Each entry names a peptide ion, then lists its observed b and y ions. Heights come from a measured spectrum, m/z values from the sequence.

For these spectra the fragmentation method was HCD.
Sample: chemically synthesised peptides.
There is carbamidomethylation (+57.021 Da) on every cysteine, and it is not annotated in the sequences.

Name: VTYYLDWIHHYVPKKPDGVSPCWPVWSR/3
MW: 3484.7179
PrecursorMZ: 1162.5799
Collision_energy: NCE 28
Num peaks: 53
175.119 107 y1
201.123 132 b2
262.151 45 y2
364.187 134 b3
448.230 83 y3
527.250 105 b4
544.261 66 y8^2+
547.299 21 y4
587.777 17 y9^2+
640.334 42 b5
644.352 303 y5
664.825 27 b10^2+
746.356 60 b11^2+
755.361 110 b6
771.862 166 y13^2+
795.891 25 b12^2+
830.431 101 y6
835.909 350 y14^2+
899.956 27 y15^2+
908.464 40 b14^2+
941.440 133 b7
948.483 701 y16^2+
972.512 319 b15^2+
990.461 49 y7
998.017 111 y17^2+
1054.524 70 b8
1078.552 139 b17^2+
1079.549 175 y18^2+
1087.514 549 y8
1107.062 19 b18^2+
1148.078 234 y19^2+
1156.597 104 b19^2+
1174.546 505 y9
1191.583 204 b9
1200.113 44 b20^2+
1216.608 346 y20^2+
1273.150 104 y21^2+
1328.642 154 b10
1328.655 154 b22^2+
1330.636 576 y11
1366.189 127 y22^2+
1421.694 29 b23^2+
1445.663 78 y12
1480.245 86 y24^2+
1491.706 270 b11
1542.716 999 y13
1561.776 66 y25^2+
1590.774 481 b12
1643.308 25 y26^2+
1670.811 57 y14
1815.922 21 b14
1895.958 135 y16
1944.017 31 b15

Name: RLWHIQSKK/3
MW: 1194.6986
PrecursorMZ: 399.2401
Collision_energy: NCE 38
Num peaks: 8
147.113 999 y1
270.192 217 b2
275.208 214 y2
297.169 215 b4^2+
456.272 231 b3
490.298 179 y4
593.331 947 b4
706.415 198 b5

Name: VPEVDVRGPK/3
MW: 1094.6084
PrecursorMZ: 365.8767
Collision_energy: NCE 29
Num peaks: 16
147.113 63 y1
197.128 38 b2
244.166 32 y2
278.682 999 y5^2+
301.187 71 y3
326.171 87 b3
336.195 41 y6^2+
385.730 157 y7^2+
450.251 190 y8^2+
457.288 74 y4
498.777 469 y9^2+
540.266 27 b5
556.357 384 y5
671.383 349 y6
770.452 387 y7
899.495 326 y8

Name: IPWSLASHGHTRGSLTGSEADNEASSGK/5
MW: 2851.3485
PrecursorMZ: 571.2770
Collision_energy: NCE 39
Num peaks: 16
147.113 502 y1
204.134 731 y2
211.144 198 b2
291.166 613 y3
378.198 999 y4
397.223 61 b3
449.235 850 y5
484.255 92 b4
578.278 386 y6
672.352 50 b12^2+
692.321 187 y7
744.379 138 b14^2+
807.348 104 y8
879.955 65 b17^2+
883.911 61 y18^2+
987.993 72 b19^2+

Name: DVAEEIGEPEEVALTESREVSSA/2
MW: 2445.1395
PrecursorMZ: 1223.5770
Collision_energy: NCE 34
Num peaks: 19
177.087 27 y2
215.103 444 b2
264.119 27 y3
286.140 542 b3
415.182 679 b4
544.225 999 b5
648.331 86 y6
657.309 208 b6
714.330 219 b7
735.363 358 y7
802.394 66 y15^2+
843.373 166 b8
864.406 249 y8
965.453 445 y9
1078.537 257 y10
1149.575 401 y11
1248.643 149 y12
1377.686 63 y13
1603.781 138 y15

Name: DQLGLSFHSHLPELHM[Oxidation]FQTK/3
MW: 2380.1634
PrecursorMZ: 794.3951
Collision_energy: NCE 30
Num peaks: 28
147.113 71 y1
244.093 999 b2
248.160 90 y2
357.177 91 b3
404.195 25 y6^2+
414.198 107 b4
523.287 88 y4
527.282 23 b5
573.784 267 y9^2+
618.312 33 b11^2+
630.326 26 y10^2+
666.838 30 b12^2+
670.323 40 y5
742.372 40 y12^2+
807.382 99 y6
810.901 121 y13^2+
884.435 42 y14^2+
920.466 74 y7
927.951 139 y15^2+
985.474 88 b9
1013.004 272 y17^2+
1049.508 30 y8
1069.546 240 y18^2+
1122.533 35 b10
1146.561 344 y9
1235.617 70 b11
1332.670 32 b12
1483.736 33 y12

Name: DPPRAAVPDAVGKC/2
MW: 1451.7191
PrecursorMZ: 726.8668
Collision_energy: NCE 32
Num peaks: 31
179.048 77 y1
213.087 20 b2
307.143 94 y2
354.195 3 b7^2+
364.165 198 y3
402.722 15 b8^2+
460.235 13 b9^2+
463.233 42 y4
495.754 30 b10^2+
534.270 58 y5
545.288 5 b11^2+
572.301 9 y11^2+
573.799 3 b12^2+
608.315 6 b6
620.827 22 y12^2+
637.846 3 b13^2+
649.297 4 y6
669.353 999 y13^2+
707.383 73 b7
746.350 88 y7
804.436 121 b8
845.419 7 y8
916.456 3 y9
919.463 43 b9
987.493 5 y10
990.500 56 b10
1089.569 67 b11
1143.594 5 y11
1146.590 41 b12
1240.647 6 y12
1274.685 4 b13

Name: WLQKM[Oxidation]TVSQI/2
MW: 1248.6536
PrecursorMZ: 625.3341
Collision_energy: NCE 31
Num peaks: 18
132.102 297 y1
260.160 552 y2
300.171 997 b2
347.193 838 y3
402.707 454 b6^2+
428.229 501 b3
452.241 205 b7^2+
495.758 377 b8^2+
559.787 167 b9^2+
694.344 150 y6
703.360 213 b5
804.407 592 b6
822.439 518 y7
903.476 999 b7
950.498 674 y8
990.508 471 b8
1063.582 270 y9
1118.566 174 b9

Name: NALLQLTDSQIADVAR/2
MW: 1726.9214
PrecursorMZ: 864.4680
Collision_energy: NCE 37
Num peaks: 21
175.119 187 y1
186.087 435 b2
246.156 95 y2
299.171 999 b3
345.224 504 y3
412.255 99 b4
460.251 91 y4
531.289 137 y5
540.314 39 b5
644.373 98 y6
653.398 19 b6
772.431 51 y7
859.463 454 y8
869.473 3 b8
956.505 15 b9
974.490 182 y9
1075.538 430 y10
1188.622 343 y11
1316.680 190 y12
1429.765 150 y13
1542.849 10 y14

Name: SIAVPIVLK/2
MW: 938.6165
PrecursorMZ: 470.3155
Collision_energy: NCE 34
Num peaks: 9
147.113 264 y1
201.123 632 b2
260.197 243 y2
272.160 388 b3
285.205 42 y5^2+
359.265 223 y3
569.402 999 y5
668.471 234 y6
739.508 994 y7

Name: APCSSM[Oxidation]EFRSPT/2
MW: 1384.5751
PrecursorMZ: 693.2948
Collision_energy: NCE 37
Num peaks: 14
169.097 796 b2
217.118 620 y2
304.150 184 y3
329.128 728 b3
416.160 57 b4
460.251 492 y4
585.239 51 b10^2+
607.320 903 y5
657.776 574 y11^2+
736.362 648 y6
883.398 228 y7
970.430 536 y8
1057.462 999 y9
1217.493 722 y10

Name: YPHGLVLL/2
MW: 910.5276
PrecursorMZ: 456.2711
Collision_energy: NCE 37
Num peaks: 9
132.102 999 y1
245.186 270 y2
261.123 59 b2
284.648 12 b5^2+
398.182 233 b3
455.204 313 b4
568.288 554 b5
667.356 443 b6
780.440 29 b7

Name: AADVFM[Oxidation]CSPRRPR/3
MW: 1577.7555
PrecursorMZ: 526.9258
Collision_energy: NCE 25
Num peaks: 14
143.081 222 b2
175.119 12 y1
258.108 276 b3
272.172 8 y2
341.217 12 y5^2+
357.177 62 b4
384.733 18 y6^2+
464.748 49 y7^2+
504.245 16 b5
538.266 155 y8^2+
611.800 703 y9^2+
661.334 279 y10^2+
718.848 999 y11^2+
754.366 120 y12^2+